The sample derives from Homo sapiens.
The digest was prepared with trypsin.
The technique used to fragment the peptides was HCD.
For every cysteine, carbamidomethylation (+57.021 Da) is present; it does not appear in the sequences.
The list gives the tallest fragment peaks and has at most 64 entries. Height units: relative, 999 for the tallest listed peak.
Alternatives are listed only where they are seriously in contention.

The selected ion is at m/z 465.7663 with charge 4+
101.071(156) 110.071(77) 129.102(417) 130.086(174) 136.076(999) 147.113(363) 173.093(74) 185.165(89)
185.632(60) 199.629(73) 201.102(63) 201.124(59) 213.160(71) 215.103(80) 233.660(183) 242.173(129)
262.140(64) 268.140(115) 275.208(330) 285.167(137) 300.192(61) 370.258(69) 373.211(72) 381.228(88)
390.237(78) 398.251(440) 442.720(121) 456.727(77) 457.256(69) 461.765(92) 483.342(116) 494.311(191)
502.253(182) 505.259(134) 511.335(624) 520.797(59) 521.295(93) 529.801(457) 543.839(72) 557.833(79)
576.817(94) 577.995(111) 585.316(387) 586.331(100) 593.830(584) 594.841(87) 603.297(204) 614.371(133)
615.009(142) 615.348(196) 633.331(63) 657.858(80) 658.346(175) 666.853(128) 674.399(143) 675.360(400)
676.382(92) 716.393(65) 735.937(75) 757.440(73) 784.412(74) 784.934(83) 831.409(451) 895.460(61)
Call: QRLIYQGRVLQDDKK
Confidence: confident, 99%
Modifications: none
Molecular formula: C81H138N26O24
Monoisotopic mass: 1859.0377 Da
Protein match: Large proline-rich protein BAG6 (BAG6, P46379)
Location: 57-71
Species: Homo sapiens
Neutral mass: 1859.036 Da
Labelled peaks: 136.076 = immonium Y; 511.335 = b4; 593.830 = y10++; 529.801 = y9++; 398.251 = b3; 129.102 = y1-H2O; 675.360 = y11++; 585.316 = y10-NH3++; 147.113 = y1; 275.208 = y2; 494.311 = b4-NH3; 130.086 = y1-NH3; 101.071 = a1; 674.399 = b5; 285.167 = b2; 505.259 = y4; 614.371 = b10++; 666.853 = y11-NH3++; 483.342 = a4; 268.140 = b2-NH3; 577.995 = y14+++; 185.165 = int(VL-CO); 381.228 = b3-NH3; 557.833 = b9++; 390.237 = y3; 784.412 = b13-H2O++; 199.629 = b3++; 373.211 = y3-NH3; 213.160 = int(VL); 370.258 = a3; 520.797 = y9-H2O++